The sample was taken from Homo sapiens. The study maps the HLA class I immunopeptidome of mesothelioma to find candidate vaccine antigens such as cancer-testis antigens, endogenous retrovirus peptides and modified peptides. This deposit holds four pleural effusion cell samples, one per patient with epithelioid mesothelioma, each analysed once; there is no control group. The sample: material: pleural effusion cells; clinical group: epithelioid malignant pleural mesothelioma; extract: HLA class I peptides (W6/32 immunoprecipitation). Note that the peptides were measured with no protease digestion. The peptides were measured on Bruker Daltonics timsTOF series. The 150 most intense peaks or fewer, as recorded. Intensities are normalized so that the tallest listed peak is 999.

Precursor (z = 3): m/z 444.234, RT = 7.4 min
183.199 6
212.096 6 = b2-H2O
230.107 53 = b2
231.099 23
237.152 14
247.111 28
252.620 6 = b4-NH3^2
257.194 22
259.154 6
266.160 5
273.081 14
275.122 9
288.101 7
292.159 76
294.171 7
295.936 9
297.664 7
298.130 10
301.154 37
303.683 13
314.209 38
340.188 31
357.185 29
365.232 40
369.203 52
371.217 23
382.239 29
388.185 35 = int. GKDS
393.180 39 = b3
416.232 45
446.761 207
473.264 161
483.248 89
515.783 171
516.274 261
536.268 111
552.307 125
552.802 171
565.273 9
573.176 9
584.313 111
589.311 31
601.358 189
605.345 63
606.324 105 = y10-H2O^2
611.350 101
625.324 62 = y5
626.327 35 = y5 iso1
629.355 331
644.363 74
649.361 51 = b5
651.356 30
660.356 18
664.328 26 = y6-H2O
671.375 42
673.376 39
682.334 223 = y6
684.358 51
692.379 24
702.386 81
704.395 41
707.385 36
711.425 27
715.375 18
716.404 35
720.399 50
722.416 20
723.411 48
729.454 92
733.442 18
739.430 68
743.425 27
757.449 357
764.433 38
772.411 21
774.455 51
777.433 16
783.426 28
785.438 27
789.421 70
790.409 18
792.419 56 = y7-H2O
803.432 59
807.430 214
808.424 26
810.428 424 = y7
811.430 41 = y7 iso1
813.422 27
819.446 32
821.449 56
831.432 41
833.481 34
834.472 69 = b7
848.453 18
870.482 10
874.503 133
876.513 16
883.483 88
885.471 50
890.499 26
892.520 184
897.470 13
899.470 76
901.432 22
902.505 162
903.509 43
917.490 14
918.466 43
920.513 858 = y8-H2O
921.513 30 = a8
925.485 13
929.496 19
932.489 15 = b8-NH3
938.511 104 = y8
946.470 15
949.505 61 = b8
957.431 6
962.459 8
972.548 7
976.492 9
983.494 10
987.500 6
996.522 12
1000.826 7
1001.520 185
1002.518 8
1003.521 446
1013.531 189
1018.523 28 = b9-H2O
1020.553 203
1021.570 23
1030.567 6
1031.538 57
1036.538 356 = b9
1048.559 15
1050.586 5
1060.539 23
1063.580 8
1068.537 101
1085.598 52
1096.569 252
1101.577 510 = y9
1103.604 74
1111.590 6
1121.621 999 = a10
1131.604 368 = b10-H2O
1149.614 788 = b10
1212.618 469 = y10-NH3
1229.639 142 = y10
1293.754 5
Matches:
1. TQYKKGKDSLY [very strong]
Elemental formula: C60H95N15O19
Monoisotopic mass: 1329.6929 Da
Share of listed intensity explained: 45%
Residues whose order the peaks leave open: none